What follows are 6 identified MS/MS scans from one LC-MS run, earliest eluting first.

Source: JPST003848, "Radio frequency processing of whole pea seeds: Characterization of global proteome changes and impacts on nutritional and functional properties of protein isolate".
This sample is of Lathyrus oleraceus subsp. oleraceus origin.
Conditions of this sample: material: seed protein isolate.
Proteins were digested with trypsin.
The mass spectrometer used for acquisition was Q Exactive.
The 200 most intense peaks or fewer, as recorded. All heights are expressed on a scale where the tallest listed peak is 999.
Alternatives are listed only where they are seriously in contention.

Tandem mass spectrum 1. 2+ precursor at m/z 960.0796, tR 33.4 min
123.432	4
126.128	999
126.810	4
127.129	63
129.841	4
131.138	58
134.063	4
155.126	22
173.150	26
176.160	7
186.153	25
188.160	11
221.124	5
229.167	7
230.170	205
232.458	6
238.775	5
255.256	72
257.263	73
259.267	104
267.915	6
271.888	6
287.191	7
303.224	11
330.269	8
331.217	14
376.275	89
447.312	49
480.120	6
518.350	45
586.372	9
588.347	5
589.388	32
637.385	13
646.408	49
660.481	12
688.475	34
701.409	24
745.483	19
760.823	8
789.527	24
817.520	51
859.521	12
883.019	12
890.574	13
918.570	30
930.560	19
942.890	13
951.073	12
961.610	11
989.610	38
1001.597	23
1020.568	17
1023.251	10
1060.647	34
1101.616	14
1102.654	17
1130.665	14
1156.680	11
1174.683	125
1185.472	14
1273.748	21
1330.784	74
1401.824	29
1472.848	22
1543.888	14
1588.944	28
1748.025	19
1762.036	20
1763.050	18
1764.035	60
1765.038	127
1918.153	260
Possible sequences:
* (tmt)-TK(tmt)ETAANVGAAAK(tmt) 99%
Modifications: a TMT 6/10/11-plex tag on the N-terminus, a TMT 6/10/11-plex tag on K2 and a TMT 6/10/11-plex tag on K13
Mass error: -0.5 ppm
Bond coverage: 12 of 12
Observed mass: 1918.145 Da
Order not fixed by the main ion series: none
Fragment annotation:
376.28,y1
447.31,y2
518.35,y3
589.39,y4
646.41,y5
745.48,y6
859.52,y7
930.56,y8
1001.60,y9
1102.65,y10
1588.94,y12
331.22,b1
688.48,b2
817.52,b3
918.57,b4
989.61,b5
1060.65,b6
1174.68,b7
1273.75,b8
637.39,b8++
1330.78,b9
1401.82,b10
701.41,b10++
1472.85,b11
1543.89,b12
1156.68,b7-H2O
303.22,a1
660.48,a2
789.53,a3
890.57,a4
961.61,a5
951.07,p-H2O++
230.17,whole tag
126.13,tag reporter
127.13,tag reporter
131.14,tag reporter

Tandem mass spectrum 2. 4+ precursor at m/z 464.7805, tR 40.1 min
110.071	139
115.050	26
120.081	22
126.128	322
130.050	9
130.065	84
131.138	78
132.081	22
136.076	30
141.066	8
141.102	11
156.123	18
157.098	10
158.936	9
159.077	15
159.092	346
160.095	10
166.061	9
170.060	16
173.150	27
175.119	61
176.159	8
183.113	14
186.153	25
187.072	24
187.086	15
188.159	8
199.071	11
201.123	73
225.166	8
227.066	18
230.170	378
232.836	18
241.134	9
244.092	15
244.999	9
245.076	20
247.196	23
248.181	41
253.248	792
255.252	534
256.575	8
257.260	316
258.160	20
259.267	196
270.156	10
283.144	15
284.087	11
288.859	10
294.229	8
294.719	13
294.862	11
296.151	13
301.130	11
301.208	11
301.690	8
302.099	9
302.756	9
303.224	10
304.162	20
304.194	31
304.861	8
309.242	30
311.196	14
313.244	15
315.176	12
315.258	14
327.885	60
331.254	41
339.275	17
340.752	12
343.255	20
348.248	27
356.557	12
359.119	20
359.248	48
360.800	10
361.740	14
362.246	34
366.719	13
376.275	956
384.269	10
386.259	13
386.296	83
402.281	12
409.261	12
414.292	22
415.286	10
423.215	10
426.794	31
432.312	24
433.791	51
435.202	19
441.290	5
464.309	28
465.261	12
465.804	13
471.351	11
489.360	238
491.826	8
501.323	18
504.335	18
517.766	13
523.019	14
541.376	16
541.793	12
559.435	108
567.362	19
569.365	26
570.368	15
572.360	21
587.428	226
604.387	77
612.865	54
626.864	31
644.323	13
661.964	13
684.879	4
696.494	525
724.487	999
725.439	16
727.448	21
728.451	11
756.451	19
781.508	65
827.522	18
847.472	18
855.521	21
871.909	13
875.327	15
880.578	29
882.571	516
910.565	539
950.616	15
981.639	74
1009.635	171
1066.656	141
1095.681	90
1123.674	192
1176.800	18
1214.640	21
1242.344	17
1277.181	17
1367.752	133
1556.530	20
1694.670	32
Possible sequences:
* (tmt)-K(tmt)HWVGGEDIK(tmt) 99%
Modifications: a TMT 6/10/11-plex tag on the N-terminus, a TMT 6/10/11-plex tag on K1 and a TMT 6/10/11-plex tag on K10
Mass error: +0.2 ppm
Bond coverage: 9 of 9
Observed mass: 1855.093 Da
Order not fixed by the main ion series: none
Fragment annotation:
376.28,y1
489.36,y2
604.39,y3
847.47,y6
587.43,b1
724.49,b2
910.57,b3
304.19,b3+++
1009.64,b4
1066.66,b5
1123.67,b6
626.86,b7++
1367.75,b8
359.25,y1-NH3
471.35,y2-H2O
559.44,a1
696.49,a2
882.57,a3
981.64,a4
1095.68,a6
115.05,int(GG)
157.10,int(VG)
159.08,int(GE-CO)
187.07,int(GE)
227.07,int(ED-H2O)
244.09,int(GGE)
245.08,int(ED)
284.09,int(GED-H2O)
302.10,int(GED)
359.12,int(GGED)
423.22,int(HWV)
110.07,imm. H
159.09,imm. W
230.17,whole tag
126.13,tag reporter
131.14,tag reporter
160.10,imm. W M+1

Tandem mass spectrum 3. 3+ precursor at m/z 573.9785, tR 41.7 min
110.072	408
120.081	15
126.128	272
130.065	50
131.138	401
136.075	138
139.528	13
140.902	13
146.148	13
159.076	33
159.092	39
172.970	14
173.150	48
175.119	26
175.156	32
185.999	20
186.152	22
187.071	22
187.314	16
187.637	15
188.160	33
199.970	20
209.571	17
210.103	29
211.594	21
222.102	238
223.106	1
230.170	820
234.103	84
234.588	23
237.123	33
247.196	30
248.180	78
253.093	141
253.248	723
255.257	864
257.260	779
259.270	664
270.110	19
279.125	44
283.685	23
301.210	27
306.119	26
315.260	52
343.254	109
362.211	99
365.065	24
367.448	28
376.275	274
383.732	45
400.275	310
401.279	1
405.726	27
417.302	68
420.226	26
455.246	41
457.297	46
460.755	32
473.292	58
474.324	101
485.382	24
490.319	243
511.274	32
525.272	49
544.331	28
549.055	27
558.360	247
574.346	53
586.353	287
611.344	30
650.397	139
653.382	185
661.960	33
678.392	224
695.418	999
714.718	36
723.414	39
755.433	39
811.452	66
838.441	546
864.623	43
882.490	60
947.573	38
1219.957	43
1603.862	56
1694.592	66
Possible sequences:
* (tmt)-LGWHDAGTYNK(tmt) 99%
Modifications: a TMT 6/10/11-plex tag on the N-terminus and a TMT 6/10/11-plex tag on K11
Mass error: -0.5 ppm
Bond coverage: 9 of 10
Observed mass: 1718.914 Da
Order not fixed by the main ion series: G7-T8
Fragment annotation:
376.28,y1
490.32,y2
653.38,y3
811.45,y5
882.49,y6
343.25,b1
400.28,b2
586.35,b3
723.41,b4
362.21,b4++
838.44,b5
455.25,b6++
473.29,y2-NH3
525.27,b8-H2O++
315.26,a1
558.36,a3
695.42,a4
110.07,imm. H
136.08,imm. Y
159.09,imm. W
230.17,whole tag
126.13,tag reporter
131.14,tag reporter
401.28,b2 M+1

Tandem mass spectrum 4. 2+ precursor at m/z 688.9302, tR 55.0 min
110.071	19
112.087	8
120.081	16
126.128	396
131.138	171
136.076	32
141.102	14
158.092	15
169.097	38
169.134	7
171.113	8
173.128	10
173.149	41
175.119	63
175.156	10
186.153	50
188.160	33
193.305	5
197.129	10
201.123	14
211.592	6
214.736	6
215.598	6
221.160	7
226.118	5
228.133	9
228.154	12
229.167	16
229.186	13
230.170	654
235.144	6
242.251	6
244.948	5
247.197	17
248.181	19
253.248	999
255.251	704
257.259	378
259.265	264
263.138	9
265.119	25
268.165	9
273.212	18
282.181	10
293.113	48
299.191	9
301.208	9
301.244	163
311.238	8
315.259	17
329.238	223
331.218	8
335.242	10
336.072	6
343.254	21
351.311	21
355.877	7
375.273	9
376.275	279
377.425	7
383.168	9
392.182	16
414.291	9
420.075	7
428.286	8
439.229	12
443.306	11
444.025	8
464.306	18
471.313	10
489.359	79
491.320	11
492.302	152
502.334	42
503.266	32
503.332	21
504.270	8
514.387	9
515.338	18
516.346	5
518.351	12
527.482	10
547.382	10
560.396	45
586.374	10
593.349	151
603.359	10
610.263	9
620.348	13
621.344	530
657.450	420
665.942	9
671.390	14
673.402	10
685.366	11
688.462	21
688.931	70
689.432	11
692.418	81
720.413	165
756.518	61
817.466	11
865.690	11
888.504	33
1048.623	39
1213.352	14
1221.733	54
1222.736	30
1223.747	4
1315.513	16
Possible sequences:
* (tmt)-VYEVPAIK(tmt) 99%
Modifications: a TMT 6/10/11-plex tag on the N-terminus and a TMT 6/10/11-plex tag on K8
Mass error: -1.6 ppm
Bond coverage: 7 of 7
Observed mass: 1375.846 Da
Order not fixed by the main ion series: none
Fragment annotation:
376.28,y1
489.36,y2
560.40,y3
657.45,y4
756.52,y5
1048.62,y7
329.24,b1
492.30,b2
621.34,b3
720.41,b4
817.47,b5
888.50,b6
301.24,a1
464.31,a2
593.35,a3
692.42,a4
688.93,p++
268.17,int(VPA)
282.18,int(PAI)
392.18,int(YEV)
136.08,imm. Y
230.17,whole tag
126.13,tag reporter
131.14,tag reporter
689.43,p++ M+1

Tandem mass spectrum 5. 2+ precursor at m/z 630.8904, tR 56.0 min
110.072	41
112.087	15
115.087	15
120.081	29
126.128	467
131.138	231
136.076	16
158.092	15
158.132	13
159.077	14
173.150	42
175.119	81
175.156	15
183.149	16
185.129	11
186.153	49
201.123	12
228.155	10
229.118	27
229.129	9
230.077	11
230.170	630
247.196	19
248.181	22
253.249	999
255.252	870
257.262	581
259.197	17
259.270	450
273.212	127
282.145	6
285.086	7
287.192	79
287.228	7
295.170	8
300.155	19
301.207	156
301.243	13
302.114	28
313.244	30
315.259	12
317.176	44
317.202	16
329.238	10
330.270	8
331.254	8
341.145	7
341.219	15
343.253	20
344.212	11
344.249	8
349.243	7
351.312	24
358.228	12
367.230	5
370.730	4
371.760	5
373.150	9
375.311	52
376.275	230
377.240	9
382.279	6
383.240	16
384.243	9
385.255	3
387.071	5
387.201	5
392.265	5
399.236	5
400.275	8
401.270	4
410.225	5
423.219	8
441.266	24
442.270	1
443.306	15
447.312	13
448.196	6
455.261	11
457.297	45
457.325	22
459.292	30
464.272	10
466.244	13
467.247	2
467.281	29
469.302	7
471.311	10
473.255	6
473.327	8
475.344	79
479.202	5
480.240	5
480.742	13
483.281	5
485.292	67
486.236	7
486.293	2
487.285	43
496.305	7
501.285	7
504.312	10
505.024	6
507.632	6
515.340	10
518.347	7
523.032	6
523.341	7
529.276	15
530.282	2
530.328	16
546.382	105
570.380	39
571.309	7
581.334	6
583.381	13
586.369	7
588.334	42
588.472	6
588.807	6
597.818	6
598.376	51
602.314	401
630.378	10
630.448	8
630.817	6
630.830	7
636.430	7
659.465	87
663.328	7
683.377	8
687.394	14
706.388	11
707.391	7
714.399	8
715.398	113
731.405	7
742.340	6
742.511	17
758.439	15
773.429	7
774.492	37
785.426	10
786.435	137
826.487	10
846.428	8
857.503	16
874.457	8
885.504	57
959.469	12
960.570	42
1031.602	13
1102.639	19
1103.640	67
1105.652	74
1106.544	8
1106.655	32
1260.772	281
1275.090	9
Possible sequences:
* (tmt)-AWDIAVK(tmt) 99%
Modifications: a TMT 6/10/11-plex tag on the N-terminus and a TMT 6/10/11-plex tag on K7
Mass error: +1.5 ppm
Bond coverage: 6 of 6
Observed mass: 1259.766 Da
Order not fixed by the main ion series: none
Fragment annotation:
376.28,y1
475.34,y2
546.38,y3
659.47,y4
774.49,y5
960.57,y6
301.21,b1
487.29,b2
602.31,b3
715.40,b4
786.44,b5
885.50,b6
273.21,a1
459.29,a2
758.44,a5
857.50,a6
1260.77,p
300.16,int(DIA)
486.24,int(WDIA)
230.17,whole tag
126.13,tag reporter
131.14,tag reporter

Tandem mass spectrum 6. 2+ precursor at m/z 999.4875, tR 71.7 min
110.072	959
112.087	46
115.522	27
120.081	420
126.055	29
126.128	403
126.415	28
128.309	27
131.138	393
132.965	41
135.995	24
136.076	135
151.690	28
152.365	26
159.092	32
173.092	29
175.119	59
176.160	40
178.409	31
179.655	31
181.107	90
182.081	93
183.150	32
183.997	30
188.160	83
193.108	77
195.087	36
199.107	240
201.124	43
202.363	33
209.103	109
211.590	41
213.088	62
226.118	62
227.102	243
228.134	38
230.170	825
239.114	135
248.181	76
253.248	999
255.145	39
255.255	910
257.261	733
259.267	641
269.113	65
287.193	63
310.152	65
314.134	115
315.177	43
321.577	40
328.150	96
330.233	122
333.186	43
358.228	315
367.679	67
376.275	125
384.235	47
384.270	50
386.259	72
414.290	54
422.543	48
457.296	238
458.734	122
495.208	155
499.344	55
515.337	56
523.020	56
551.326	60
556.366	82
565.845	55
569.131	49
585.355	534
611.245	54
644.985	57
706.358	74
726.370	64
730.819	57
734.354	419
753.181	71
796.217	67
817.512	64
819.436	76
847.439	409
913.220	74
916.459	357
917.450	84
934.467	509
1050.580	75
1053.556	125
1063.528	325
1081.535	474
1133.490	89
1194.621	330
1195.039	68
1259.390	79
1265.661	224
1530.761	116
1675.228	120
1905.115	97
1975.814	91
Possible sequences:
* [+229.1629]-QVQC[+45.9877]ISFIAHTPESY 90%
Observed mass: 1996.960 Da
Fragment annotation:
182.08,y1
269.11,y2
495.21,y4
358.23,b1
457.30,b2
585.36,b3
734.35,b4
847.44,b5
934.47,b6
1081.54,b7
1194.62,b8
1265.66,b9
916.46,b6-H2O
1063.53,b7-H2O
330.23,a1
706.36,a4
819.44,a5
181.11,int(AH-CO)
199.11,int(TP)
201.12,int(IS)
209.10,int(AH)
227.10,int(PE)
228.13,int(VQ)
239.11,int(HT)
310.15,int(AHT)
314.13,int(PES)
328.15,int(TPE)
110.07,imm. H
120.08,imm. F
136.08,imm. Y
230.17,whole tag
126.13,tag reporter
131.14,tag reporter